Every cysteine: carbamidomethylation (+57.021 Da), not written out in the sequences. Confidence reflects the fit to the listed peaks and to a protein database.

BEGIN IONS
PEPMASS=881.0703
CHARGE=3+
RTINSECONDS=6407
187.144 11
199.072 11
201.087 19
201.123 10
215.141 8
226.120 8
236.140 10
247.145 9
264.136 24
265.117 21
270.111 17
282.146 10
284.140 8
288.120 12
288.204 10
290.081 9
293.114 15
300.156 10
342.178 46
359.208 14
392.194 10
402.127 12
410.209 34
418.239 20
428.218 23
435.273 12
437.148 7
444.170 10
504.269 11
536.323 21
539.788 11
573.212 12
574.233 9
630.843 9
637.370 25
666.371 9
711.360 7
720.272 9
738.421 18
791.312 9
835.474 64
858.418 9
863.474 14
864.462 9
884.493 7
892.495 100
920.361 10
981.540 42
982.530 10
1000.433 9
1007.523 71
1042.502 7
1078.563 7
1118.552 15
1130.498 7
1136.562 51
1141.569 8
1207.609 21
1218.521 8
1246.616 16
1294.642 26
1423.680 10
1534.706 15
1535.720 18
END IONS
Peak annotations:
m/z 288.204: y2+ +LR
m/z 435.273: y3+ +F
m/z 536.323: y4+ +T
m/z 637.370: y5+ +T
m/z 738.421: y6+ +T
m/z 835.474: y7+ +P
m/z 418.239: y7++
m/z 892.495: y8+ +G
m/z 1007.523: y9+ +D
m/z 504.269: y9++
m/z 1136.562: y10+ +E
m/z 1207.609: y11+ +A
m/z 1294.642: y12+ +S
m/z 1423.680: y13+ +E
m/z 300.156: b2+ +[+42.0106]-EK
m/z 428.218: b3+ +Q
m/z 711.360: b5+ +PW
m/z 1000.433: b7+ +CE
m/z 1218.521: b9+ +FA
m/z 1118.552: y10-H2O+
m/z 282.146: b2-H2O+
m/z 410.209: b3-H2O+
m/z 201.087: int(AE)
m/z 226.120: int(QP)
m/z 270.111: int(DGP)
m/z 284.140: int(PW)
m/z 288.120: int(AES)
m/z 290.081: int(CE)
m/z 444.170: int(PWC)
Match: [+42.0106]-EKQPWCEFAESAEDGPTTTFLR
Estimated confidence: likely, 75%
Other contenders: EK[+42.0106]QPWCEFAESAEDGPTTTFLR (unlikely, 10%)
Neutral mass: 2640.189 Da

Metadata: The analysed material came from Bombyx mori. Sample details: material: whole animal; time: pupa, day 3 post-pupation; stage: pupa. Enzyme used for proteolysis: trypsin. Instrument: Orbitrap Exploris 480, HCD.